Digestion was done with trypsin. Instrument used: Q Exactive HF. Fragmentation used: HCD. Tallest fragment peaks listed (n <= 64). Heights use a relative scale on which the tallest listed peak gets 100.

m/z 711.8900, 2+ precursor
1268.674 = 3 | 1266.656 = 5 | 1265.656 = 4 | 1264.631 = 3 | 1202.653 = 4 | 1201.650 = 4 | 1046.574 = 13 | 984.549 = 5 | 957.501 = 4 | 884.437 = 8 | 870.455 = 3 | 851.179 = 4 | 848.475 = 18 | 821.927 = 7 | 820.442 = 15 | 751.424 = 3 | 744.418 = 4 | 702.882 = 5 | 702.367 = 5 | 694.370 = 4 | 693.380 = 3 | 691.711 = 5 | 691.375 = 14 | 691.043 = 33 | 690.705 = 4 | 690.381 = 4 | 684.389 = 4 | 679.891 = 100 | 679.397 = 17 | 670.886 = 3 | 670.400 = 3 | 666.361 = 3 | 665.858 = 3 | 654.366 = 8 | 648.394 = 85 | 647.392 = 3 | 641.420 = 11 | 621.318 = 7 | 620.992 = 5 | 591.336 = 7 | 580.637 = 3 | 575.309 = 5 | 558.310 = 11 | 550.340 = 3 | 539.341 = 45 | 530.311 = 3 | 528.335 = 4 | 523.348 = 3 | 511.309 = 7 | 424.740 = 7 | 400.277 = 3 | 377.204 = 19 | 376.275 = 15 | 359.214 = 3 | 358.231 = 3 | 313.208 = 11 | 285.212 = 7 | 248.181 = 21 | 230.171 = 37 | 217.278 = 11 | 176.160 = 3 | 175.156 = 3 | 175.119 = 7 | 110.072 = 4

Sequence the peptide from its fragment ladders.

The 2+ precursor ion, m/z 711.8900, has neutral mass 1421.765 Da.

Reading the y ions from the C-terminus, with water plus a proton (19.018) as the start:
y1 376.275: +357.257 = K(+229.16)
y2 539.341: +163.066 = Y
y3 654.366: +115.025 = a gap consistent with D
y4 751.424: +97.058 = P
y5 848.475: +97.051 = P
y7 1046.574: +198.099 = a gap (could be P + T, in either order)
Beyond the last y ion, up to the whole peptide (MH+): 376.20 = M(+15.99) with the terminal +229.16

b ladder as read from the N-terminus, with a proton (1.007) as the base:
b1 377.204: +376.197 = M(+15.99) with the terminal +229.16
b3 575.309: +198.105 = a gap (could be P + T, in either order)
b? 884.437: +309.128 = residues not identified by this step
Interval from the last b ion to the full peptide (MH+ less H2O): 520.33 = a gap (could be K(+229.16) + Y, in either order)

Partial sequence: (tmt)-M(ox)<gap 198.105>PP<gap 115.025>YK(tmt).

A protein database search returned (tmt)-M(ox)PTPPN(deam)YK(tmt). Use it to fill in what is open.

198.105: PT, 198.100 by calculation
115.025: N(deam), 115.027 by calculation
Peptide mass: 1421.763 Da (calculated).

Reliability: confident
What each peak is: {"230.171": "whole tag", "376.275": "y1", "377.204": "b1", "424.740": "y5^2", "511.309": "b3-64", "539.341": "y2", "575.309": "b3", "654.366": "y3", "679.891": "precursor-64^2", "702.882": "precursor-18^2", "751.424": "y4", "820.442": "b6-64", "848.475": "y5", "884.437": "b6", "1046.574": "y7"}